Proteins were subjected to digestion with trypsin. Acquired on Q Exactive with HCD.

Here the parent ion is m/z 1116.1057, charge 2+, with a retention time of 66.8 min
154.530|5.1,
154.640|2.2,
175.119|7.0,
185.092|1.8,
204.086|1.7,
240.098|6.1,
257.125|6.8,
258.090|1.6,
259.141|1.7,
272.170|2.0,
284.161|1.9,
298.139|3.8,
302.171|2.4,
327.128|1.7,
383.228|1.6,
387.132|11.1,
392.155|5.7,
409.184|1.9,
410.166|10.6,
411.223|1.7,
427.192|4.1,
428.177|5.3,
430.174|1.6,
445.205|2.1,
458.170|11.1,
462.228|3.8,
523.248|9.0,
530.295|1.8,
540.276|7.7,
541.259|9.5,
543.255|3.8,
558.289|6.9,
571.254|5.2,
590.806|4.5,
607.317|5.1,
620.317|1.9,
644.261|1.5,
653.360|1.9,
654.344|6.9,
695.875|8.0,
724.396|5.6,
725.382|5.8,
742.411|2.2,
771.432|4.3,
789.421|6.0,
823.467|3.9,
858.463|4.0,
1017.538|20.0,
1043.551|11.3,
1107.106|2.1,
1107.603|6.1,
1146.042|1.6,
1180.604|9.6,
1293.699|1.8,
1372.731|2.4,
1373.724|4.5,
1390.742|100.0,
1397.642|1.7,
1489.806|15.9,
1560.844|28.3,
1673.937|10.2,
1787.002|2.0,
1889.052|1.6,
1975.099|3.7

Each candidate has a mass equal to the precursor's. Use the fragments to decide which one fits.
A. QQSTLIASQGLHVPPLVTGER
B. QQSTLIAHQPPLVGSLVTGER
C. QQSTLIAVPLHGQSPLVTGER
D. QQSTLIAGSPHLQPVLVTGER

It is C, QQSTLIAVPLHGQSPLVTGER. b and y ions with a match: 12 for A, 11 for B, 19 for C and 11 for D.

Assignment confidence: 99%
Matched peaks:
1390.742: y13+
1560.844: y15+
1489.806: y14+
1043.551: y10+
1673.937: y16+
1180.604: y11+
541.259: b5-NH3+
695.875: y13++
540.276: b5-H2O+
175.119: y1+
558.289: b5+
654.344: b6-NH3+
257.125: b2+
1107.603: prec-NH3++
240.098: b2-NH3+
725.382: b7-NH3+
724.396: b7-H2O+
428.177: b4-NH3+
1373.724: y13-NH3+
590.806: y11++
771.432: y7+
427.192: b4-H2O+
858.463: y8+
823.467: b8-H2O+
462.228: y4+
1975.099: y19+
1372.731: y13-H2O+
302.171: int STL
742.411: b7+
445.205: b4+
1107.106: prec-H2O++
1787.002: y17+
284.161: int STL-H2O
620.317: int PLHGQS
653.360: b6-H2O+
1293.699: y12+
530.295: a5+
185.092: int SP
327.128: b3-NH3+